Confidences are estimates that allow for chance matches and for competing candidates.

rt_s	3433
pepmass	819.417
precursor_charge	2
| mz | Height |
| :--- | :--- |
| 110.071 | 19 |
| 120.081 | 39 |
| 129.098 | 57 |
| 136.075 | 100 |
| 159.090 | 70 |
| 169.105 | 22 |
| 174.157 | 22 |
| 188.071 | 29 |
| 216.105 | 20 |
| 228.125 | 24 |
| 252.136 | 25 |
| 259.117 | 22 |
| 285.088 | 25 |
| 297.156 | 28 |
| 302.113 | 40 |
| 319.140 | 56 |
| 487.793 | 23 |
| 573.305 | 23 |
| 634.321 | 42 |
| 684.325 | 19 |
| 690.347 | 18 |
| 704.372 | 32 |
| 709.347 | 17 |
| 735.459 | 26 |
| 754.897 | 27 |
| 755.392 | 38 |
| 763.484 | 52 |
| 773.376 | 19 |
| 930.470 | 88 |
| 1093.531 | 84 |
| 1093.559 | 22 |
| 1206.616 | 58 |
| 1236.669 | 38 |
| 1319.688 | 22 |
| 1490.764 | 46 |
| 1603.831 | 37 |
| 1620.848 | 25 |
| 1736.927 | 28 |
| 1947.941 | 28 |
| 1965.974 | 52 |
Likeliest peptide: KYNVEPAQYLINW (fairly high, 90%)
PTMs: none
Elemental formula: C78H112N18O21
Calculated monoisotopic mass: 1636.8249 Da
Backbone bonds with an ion: 5 of 12
Neutral mass: 1636.819 Da
Specificity: one end was not made by the enzyme
Order not fixed by the main ion series: K1-E5, P6-Q8, N12-W13
Marked peaks: 136.075 -> imm Y; 930.470 -> b8; 1093.531 -> b9; 159.090 -> imm W; 1206.616 -> b10; 319.140 -> y2; 634.321 -> b5; 302.113 -> y2-NH3; 297.156 -> int(PAQ); 573.305 -> int(PAQYL)

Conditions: Enzyme used for proteolysis: trypsin.